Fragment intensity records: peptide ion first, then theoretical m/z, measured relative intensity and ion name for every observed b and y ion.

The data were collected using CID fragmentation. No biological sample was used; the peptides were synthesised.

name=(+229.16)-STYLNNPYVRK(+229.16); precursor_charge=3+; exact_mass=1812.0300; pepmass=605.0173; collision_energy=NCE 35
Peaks
188.642 (rel. int. 54) (y1 2+)
266.692 (rel. int. 14) (y2 2+)
316.226 (rel. int. 54) (y3 2+)
317.202 (rel. int. 189) (b1)
376.276 (rel. int. 703) (y1)
397.758 (rel. int. 27) (y4 2+)
418.250 (rel. int. 162) (b2)
446.284 (rel. int. 622) (y5 2+)
503.306 (rel. int. 216) (y6 2+)
532.377 (rel. int. 81) (y2)
560.327 (rel. int. 311) (y7 2+)
581.313 (rel. int. 567) (b3)
616.869 (rel. int. 203) (y8 2+)
631.445 (rel. int. 54) (y3)
694.397 (rel. int. 432) (b4)
698.401 (rel. int. 567) (y9 2+)
719.388 (rel. int. 514) (b10 2+)
748.925 (rel. int. 1000) (y10 2+)
794.509 (rel. int. 68) (y4)
808.440 (rel. int. 648) (b5)
891.561 (rel. int. 243) (y5)
922.483 (rel. int. 811) (b6)
1005.604 (rel. int. 68) (y6)
1019.536 (rel. int. 14) (b7)
1119.647 (rel. int. 81) (y7)
1182.599 (rel. int. 41) (b8)
1232.731 (rel. int. 27) (y8)
1281.668 (rel. int. 54) (b9)

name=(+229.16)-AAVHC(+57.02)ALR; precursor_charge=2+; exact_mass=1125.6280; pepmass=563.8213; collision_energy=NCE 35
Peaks
175.119 (rel. int. 120) (y1)
288.203 (rel. int. 30) (y2)
301.207 (rel. int. 180) (b1)
304.690 (rel. int. 80) (b4 2+)
328.668 (rel. int. 10) (y5 2+)
359.240 (rel. int. 50) (y3)
372.244 (rel. int. 290) (b2)
378.203 (rel. int. 20) (y6 2+)
384.705 (rel. int. 350) (b5 2+)
413.721 (rel. int. 40) (y7 2+)
420.223 (rel. int. 740) (b6 2+)
471.313 (rel. int. 1000) (b3)
476.765 (rel. int. 320) (b7 2+)
519.271 (rel. int. 280) (y4)
608.372 (rel. int. 230) (b4)
656.330 (rel. int. 300) (y5)
755.398 (rel. int. 170) (y6)
768.402 (rel. int. 90) (b5)
826.435 (rel. int. 340) (y7)
839.440 (rel. int. 250) (b6)
952.524 (rel. int. 310) (b7)

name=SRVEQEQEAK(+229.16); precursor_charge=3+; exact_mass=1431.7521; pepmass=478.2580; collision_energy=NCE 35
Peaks
172.108 (rel. int. 10) (b3 2+)
224.160 (rel. int. 20) (y2 2+)
236.629 (rel. int. 20) (b4 2+)
244.140 (rel. int. 60) (b2)
288.681 (rel. int. 80) (y3 2+)
300.659 (rel. int. 20) (b5 2+)
343.209 (rel. int. 50) (b3)
352.711 (rel. int. 190) (y4 2+)
365.180 (rel. int. 130) (b6 2+)
376.276 (rel. int. 780) (y1)
417.232 (rel. int. 60) (y5 2+)
429.209 (rel. int. 800) (b7 2+)
447.313 (rel. int. 1000) (y2)
472.251 (rel. int. 520) (b4)
493.731 (rel. int. 750) (b8 2+)
529.249 (rel. int. 450) (b9 2+)
545.783 (rel. int. 20) (y7 2+)
576.355 (rel. int. 460) (y3)
595.317 (rel. int. 90) (y8 2+)
600.310 (rel. int. 150) (b5)
673.367 (rel. int. 20) (y9 2+)
704.414 (rel. int. 30) (y4)
729.353 (rel. int. 150) (b6)
857.411 (rel. int. 80) (b7)

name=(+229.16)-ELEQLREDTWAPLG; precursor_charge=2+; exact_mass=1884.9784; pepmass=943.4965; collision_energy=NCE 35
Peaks
286.176 (rel. int. 70) (y3)
357.213 (rel. int. 30) (y4)
359.213 (rel. int. 40) (b1)
472.297 (rel. int. 30) (b2)
564.317 (rel. int. 20) (b7 2+)
601.339 (rel. int. 90) (b3)
621.830 (rel. int. 330) (b8 2+)
644.340 (rel. int. 10) (y6)
672.354 (rel. int. 70) (b9 2+)
707.852 (rel. int. 10) (y12 2+)
729.398 (rel. int. 50) (b4)
765.393 (rel. int. 340) (b10 2+)
800.912 (rel. int. 1000) (b11 2+)
842.482 (rel. int. 50) (b5)
849.438 (rel. int. 160) (b12 2+)
905.980 (rel. int. 380) (b13 2+)
998.583 (rel. int. 20) (b6)
1044.511 (rel. int. 30) (y9)
1127.626 (rel. int. 20) (b7)
1157.595 (rel. int. 30) (y10)
1242.653 (rel. int. 150) (b8)
1285.654 (rel. int. 60) (y11)
1343.700 (rel. int. 40) (b9)
1414.696 (rel. int. 50) (y12)
1527.780 (rel. int. 60) (y13)
1529.780 (rel. int. 120) (b10)
1600.817 (rel. int. 450) (b11)

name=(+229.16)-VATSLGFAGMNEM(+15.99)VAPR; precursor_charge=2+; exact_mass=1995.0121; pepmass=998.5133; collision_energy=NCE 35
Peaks
329.239 (rel. int. 206) (b1)
343.209 (rel. int. 72) (y3)
400.276 (rel. int. 165) (b2)
442.277 (rel. int. 72) (y4)
501.323 (rel. int. 196) (b3)
510.734 (rel. int. 10) (y9 2+)
546.252 (rel. int. 21) (y10 2+)
588.355 (rel. int. 340) (b4)
589.313 (rel. int. 134) (y5)
648.297 (rel. int. 21) (y12 2+)
701.440 (rel. int. 351) (b5)
718.355 (rel. int. 72) (y6)
748.355 (rel. int. 10) (y14 2+)
758.461 (rel. int. 320) (b6)
798.879 (rel. int. 62) (y15 2+)
832.398 (rel. int. 165) (y7)
905.529 (rel. int. 474) (b7)
963.439 (rel. int. 309) (y8)
976.567 (rel. int. 1000) (b8)
1020.460 (rel. int. 196) (y9)
1033.588 (rel. int. 237) (b9)
1091.497 (rel. int. 186) (y10)
1164.628 (rel. int. 155) (b10)
1238.566 (rel. int. 144) (y11)
1278.671 (rel. int. 93) (b11)
1295.587 (rel. int. 392) (y12)
1407.714 (rel. int. 196) (b12)
1408.671 (rel. int. 186) (y13)
1495.703 (rel. int. 113) (y14)
1554.749 (rel. int. 41) (b13)
1596.751 (rel. int. 113) (y15)
1653.818 (rel. int. 93) (b14)
1667.788 (rel. int. 113) (y16)
1724.855 (rel. int. 62) (b15)
1821.908 (rel. int. 93) (b16)

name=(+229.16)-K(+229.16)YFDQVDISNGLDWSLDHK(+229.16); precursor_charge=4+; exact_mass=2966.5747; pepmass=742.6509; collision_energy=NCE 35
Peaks
247.820 (rel. int. 30) (y4 3+)
257.171 (rel. int. 100) (y2 2+)
294.218 (rel. int. 10) (b1 2+)
314.684 (rel. int. 40) (y3 2+)
371.226 (rel. int. 70) (y4 2+)
376.276 (rel. int. 360) (y1)
377.199 (rel. int. 90) (y7 3+)
414.742 (rel. int. 90) (y5 2+)
433.901 (rel. int. 20) (y9 3+)
449.284 (rel. int. 40) (b3 2+)
471.916 (rel. int. 50) (y10 3+)
500.926 (rel. int. 90) (y11 3+)
506.797 (rel. int. 610) (b4 2+)
507.782 (rel. int. 550) (y6 2+)
513.335 (rel. int. 510) (y2)
538.621 (rel. int. 20) (y12 3+)
565.296 (rel. int. 60) (y7 2+)
570.826 (rel. int. 210) (b5 2+)
576.963 (rel. int. 40) (y13 3+)
587.428 (rel. int. 50) (b1)
609.986 (rel. int. 30) (y14 3+)
620.361 (rel. int. 190) (b6 2+)
621.838 (rel. int. 90) (y8 2+)
628.362 (rel. int. 270) (y3)
650.348 (rel. int. 60) (y9 2+)
652.672 (rel. int. 60) (y15 3+)
677.874 (rel. int. 1000) (b7 2+)
691.015 (rel. int. 70) (y16 3+)
707.370 (rel. int. 100) (y10 2+)
734.416 (rel. int. 120) (b8 2+)
750.491 (rel. int. 70) (b2)
777.932 (rel. int. 200) (b9 2+)
794.392 (rel. int. 20) (y18 3+)
807.428 (rel. int. 190) (y12 2+)
828.478 (rel. int. 210) (y5)
834.953 (rel. int. 80) (b10 2+)
863.464 (rel. int. 370) (b11 2+)
864.941 (rel. int. 250) (y13 2+)
897.560 (rel. int. 30) (b3)
914.476 (rel. int. 80) (y14 2+)
920.006 (rel. int. 100) (b12 2+)
977.520 (rel. int. 1000) (b13 2+)
978.505 (rel. int. 430) (y15 2+)
1012.587 (rel. int. 100) (b4)
1014.557 (rel. int. 90) (y6)
1036.018 (rel. int. 190) (y16 2+)
1070.559 (rel. int. 60) (b14 2+)
1109.552 (rel. int. 30) (y17 2+)
1114.075 (rel. int. 40) (b15 2+)
1129.584 (rel. int. 50) (y7)
1140.645 (rel. int. 40) (b5)
1170.617 (rel. int. 20) (b16 2+)
1191.084 (rel. int. 10) (y18 2+)
1228.131 (rel. int. 130) (b17 2+)
1239.714 (rel. int. 20) (b6)
1242.668 (rel. int. 10) (y8)
1299.689 (rel. int. 10) (y9)
1354.741 (rel. int. 30) (b7)
1467.825 (rel. int. 20) (b8)

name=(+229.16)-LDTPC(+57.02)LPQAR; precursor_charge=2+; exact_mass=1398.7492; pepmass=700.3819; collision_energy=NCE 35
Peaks
343.254 (rel. int. 147) (b1)
458.281 (rel. int. 1000) (b2)
471.267 (rel. int. 118) (y4)
559.329 (rel. int. 206) (b3)
584.352 (rel. int. 29) (y5)
816.412 (rel. int. 147) (b5)
841.435 (rel. int. 471) (y7)
929.496 (rel. int. 353) (b6)
942.483 (rel. int. 971) (y8)
1057.510 (rel. int. 235) (y9)
1154.608 (rel. int. 59) (b8)
1225.645 (rel. int. 88) (b9)

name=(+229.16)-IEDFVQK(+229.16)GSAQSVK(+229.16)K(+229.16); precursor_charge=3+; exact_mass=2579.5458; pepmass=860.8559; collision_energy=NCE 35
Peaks
343.254 (rel. int. 57) (b1)
367.270 (rel. int. 14) (y2 2+)
376.276 (rel. int. 143) (y1)
460.321 (rel. int. 29) (y4 2+)
472.297 (rel. int. 100) (b2)
524.350 (rel. int. 29) (y5 2+)
559.869 (rel. int. 14) (y6 2+)
587.324 (rel. int. 514) (b3)
603.385 (rel. int. 29) (y7 2+)
631.895 (rel. int. 86) (y8 2+)
659.892 (rel. int. 114) (b7 2+)
688.403 (rel. int. 43) (b8 2+)
731.919 (rel. int. 143) (b9 2+)
733.534 (rel. int. 171) (y2)
734.392 (rel. int. 186) (b4)
767.438 (rel. int. 57) (b10 2+)
810.524 (rel. int. 229) (y9 2+)
831.467 (rel. int. 257) (b11 2+)
832.602 (rel. int. 229) (y3)
833.461 (rel. int. 271) (b5)
874.983 (rel. int. 186) (b12 2+)
919.634 (rel. int. 229) (y4)
924.088 (rel. int. 100) (y11 2+)
924.517 (rel. int. 57) (b13 2+)
961.519 (rel. int. 114) (b6)
997.622 (rel. int. 1000) (y12 2+)
1047.693 (rel. int. 71) (y5)
1055.135 (rel. int. 214) (y13 2+)
1103.146 (rel. int. 157) (b14 2+)
1118.730 (rel. int. 114) (y6)
1119.657 (rel. int. 329) (y14 2+)
1205.762 (rel. int. 186) (y7)
1262.783 (rel. int. 129) (y8)
1318.777 (rel. int. 43) (b7)
1375.799 (rel. int. 14) (b8)
1462.831 (rel. int. 29) (b9)
1533.868 (rel. int. 14) (b10)

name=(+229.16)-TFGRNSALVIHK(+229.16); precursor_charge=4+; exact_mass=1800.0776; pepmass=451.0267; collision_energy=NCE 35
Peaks
257.171 (rel. int. 570) (y2 2+)
313.713 (rel. int. 130) (y3 2+)
331.218 (rel. int. 20) (b1)
332.885 (rel. int. 10) (y7 3+)
346.208 (rel. int. 50) (b4 2+)
363.247 (rel. int. 30) (y4 2+)
376.276 (rel. int. 550) (y1)
403.230 (rel. int. 20) (b5 2+)
419.789 (rel. int. 20) (y5 2+)
422.933 (rel. int. 20) (y9 3+)
441.940 (rel. int. 50) (y10 3+)
455.308 (rel. int. 20) (y6 2+)
475.944 (rel. int. 80) (b11 3+)
478.286 (rel. int. 20) (b2)
482.264 (rel. int. 360) (b7 2+)
490.963 (rel. int. 20) (y11 3+)
498.824 (rel. int. 20) (y7 2+)
513.335 (rel. int. 490) (y2)
535.308 (rel. int. 30) (b3)
538.806 (rel. int. 470) (b8 2+)
555.845 (rel. int. 30) (y8 2+)
588.340 (rel. int. 1000) (b9 2+)
626.419 (rel. int. 60) (y3)
644.882 (rel. int. 550) (b10 2+)
1076.605 (rel. int. 10) (b8)
1175.673 (rel. int. 20) (b9)

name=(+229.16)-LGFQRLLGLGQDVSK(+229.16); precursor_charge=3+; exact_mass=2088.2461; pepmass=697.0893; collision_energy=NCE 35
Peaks
343.254 (rel. int. 50) (b1)
376.276 (rel. int. 80) (y1)
400.276 (rel. int. 10) (b2)
416.256 (rel. int. 70) (b5 2+)
463.308 (rel. int. 220) (y2)
472.798 (rel. int. 40) (b6 2+)
529.340 (rel. int. 60) (b7 2+)
547.344 (rel. int. 30) (b3)
557.850 (rel. int. 40) (b8 2+)
562.376 (rel. int. 450) (y3)
614.392 (rel. int. 120) (b9 2+)
629.882 (rel. int. 20) (y10 2+)
642.903 (rel. int. 50) (b10 2+)
675.403 (rel. int. 50) (b4)
677.403 (rel. int. 130) (y4)
706.932 (rel. int. 80) (b11 2+)
707.933 (rel. int. 20) (y11 2+)
764.446 (rel. int. 1000) (b12 2+)
805.462 (rel. int. 30) (y5)
813.980 (rel. int. 180) (b13 2+)
845.496 (rel. int. 40) (y13 2+)
857.496 (rel. int. 30) (b14 2+)
862.483 (rel. int. 140) (y6)
874.007 (rel. int. 380) (y14 2+)
944.588 (rel. int. 20) (b6)
975.567 (rel. int. 20) (y7)
1032.589 (rel. int. 60) (y8)
1057.672 (rel. int. 20) (b7)
1145.673 (rel. int. 10) (y9)
1227.777 (rel. int. 30) (b9)
1258.757 (rel. int. 20) (y10)
1284.799 (rel. int. 10) (b10)

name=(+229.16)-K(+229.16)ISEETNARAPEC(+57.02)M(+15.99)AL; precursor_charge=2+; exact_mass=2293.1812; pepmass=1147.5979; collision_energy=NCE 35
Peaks
587.428 (rel. int. 667) (b1)
744.433 (rel. int. 333) (b9 2+)
892.999 (rel. int. 1000) (b12 2+)
916.587 (rel. int. 333) (b4)
1045.629 (rel. int. 333) (b5)
1046.532 (rel. int. 333) (b14 2+)
1082.051 (rel. int. 333) (b15 2+)

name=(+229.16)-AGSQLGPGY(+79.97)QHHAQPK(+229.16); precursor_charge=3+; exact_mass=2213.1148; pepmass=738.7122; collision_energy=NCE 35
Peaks
301.207 (rel. int. 40) (b1)
336.716 (rel. int. 10) (y4 2+)
358.229 (rel. int. 30) (b2)
376.276 (rel. int. 170) (y1)
405.245 (rel. int. 180) (y5 2+)
445.261 (rel. int. 50) (b3)
473.328 (rel. int. 1000) (y2)
537.804 (rel. int. 40) (y7 2+)
573.319 (rel. int. 170) (b4)
601.387 (rel. int. 160) (y3)
659.319 (rel. int. 100) (y8 2+)
672.424 (rel. int. 560) (y4)
686.403 (rel. int. 420) (b5)
687.829 (rel. int. 200) (y9 2+)
703.327 (rel. int. 360) (b11 2+)
743.425 (rel. int. 120) (b6)
764.867 (rel. int. 220) (y11 2+)
771.856 (rel. int. 270) (b12 2+)
807.375 (rel. int. 400) (b13 2+)
809.483 (rel. int. 330) (y5)
821.409 (rel. int. 80) (y12 2+)
840.478 (rel. int. 20) (b7)
871.404 (rel. int. 860) (b14 2+)
885.438 (rel. int. 10) (y13 2+)
897.499 (rel. int. 60) (b8)
919.930 (rel. int. 60) (b15 2+)
928.954 (rel. int. 40) (y14 2+)
946.542 (rel. int. 70) (y6)
957.465 (rel. int. 80) (y15 2+)
1074.601 (rel. int. 20) (y7)
1140.529 (rel. int. 70) (b9)
1268.587 (rel. int. 120) (b10)
1405.646 (rel. int. 90) (b11)